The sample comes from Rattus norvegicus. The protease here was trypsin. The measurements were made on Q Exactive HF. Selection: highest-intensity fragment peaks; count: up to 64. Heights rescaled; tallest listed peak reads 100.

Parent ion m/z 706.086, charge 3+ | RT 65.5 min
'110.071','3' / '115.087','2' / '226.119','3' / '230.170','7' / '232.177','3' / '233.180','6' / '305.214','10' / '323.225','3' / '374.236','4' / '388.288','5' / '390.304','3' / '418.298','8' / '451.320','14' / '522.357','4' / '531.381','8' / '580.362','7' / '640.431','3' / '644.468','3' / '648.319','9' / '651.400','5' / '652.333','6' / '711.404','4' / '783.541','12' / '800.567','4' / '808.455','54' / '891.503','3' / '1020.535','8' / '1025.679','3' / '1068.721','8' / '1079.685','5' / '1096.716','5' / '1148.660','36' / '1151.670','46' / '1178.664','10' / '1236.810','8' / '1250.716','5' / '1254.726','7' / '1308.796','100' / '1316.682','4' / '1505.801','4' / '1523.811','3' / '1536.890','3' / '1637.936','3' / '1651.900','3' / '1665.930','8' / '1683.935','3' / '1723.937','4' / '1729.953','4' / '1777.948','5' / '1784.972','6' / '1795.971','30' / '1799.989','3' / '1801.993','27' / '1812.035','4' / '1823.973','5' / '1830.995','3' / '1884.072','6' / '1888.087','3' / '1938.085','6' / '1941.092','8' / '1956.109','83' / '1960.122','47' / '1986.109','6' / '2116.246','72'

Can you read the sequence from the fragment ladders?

The precursor ion (m/z 706.086, charge 3+) has a neutral mass of 2115.236 Da.

y series, read from the C-terminus, beginning at water plus a proton (19.018):
y1 451.320: +432.302 = K(+304.21)
y2 580.362: +129.042 = E
y3 711.404: +131.042 = M
y4 808.455: +97.051 = P
y6 1020.535: +212.080 = possibly D + P
y? 1316.682: +296.147 = a gap, not read here
Gap between the last y ion and the whole peptide (MH+): 799.56 = a gap, not read here

The b ladder begins at 1.007 (a proton) and is read from the N-terminus:
b1 418.298: +417.291 = L/I with the terminal +304.21
b2 531.381: +113.083 = L/I
b3 644.468: +113.087 = L/I
b4 800.567: +156.099 = R
b6 1025.679: +225.112 = possibly P + Q
b7 1096.716: +71.037 = A
b9 1308.796: +212.080 = possibly D + P
b11 1536.890: +228.094 = possibly D + L/I, or E + V, or M + P, or N + N
b12 1665.930: +129.040 = E
From the last b ion to the whole peptide (MH+ - H2O): 432.30 = K(+304.21)

So far the sequence reads (tmtpro)-LLLR<225.112>A<212.080>PMEK(tmtpro), with masses in place of the unread parts. I and L are not distinguished.

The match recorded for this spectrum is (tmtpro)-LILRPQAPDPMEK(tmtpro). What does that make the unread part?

225.112: PQ, 225.111 by calculation
212.080: PD, 212.080 by calculation
Whole peptide: calculated 2115.237 Da, measured 2115.236.

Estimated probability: 99%
Assignments: {"y1": 451.320, "y2": 580.362, "y3": 711.404, "y4": 808.455, "y6": 1020.535, "y9": 1316.682, "b1": 418.298, "b2": 531.381, "b3": 644.468, "b4": 800.567, "b6": 1025.679, "b7": 1096.716, "b9": 1308.796, "b11": 1536.890, "b12": 1665.930, "b4-NH3": 783.541, "b7-NH3": 1079.685, "a1": 390.304, "a7": 1068.721, "a12": 1637.936, "parent": 2116.246, "cleaved tag": 305.214}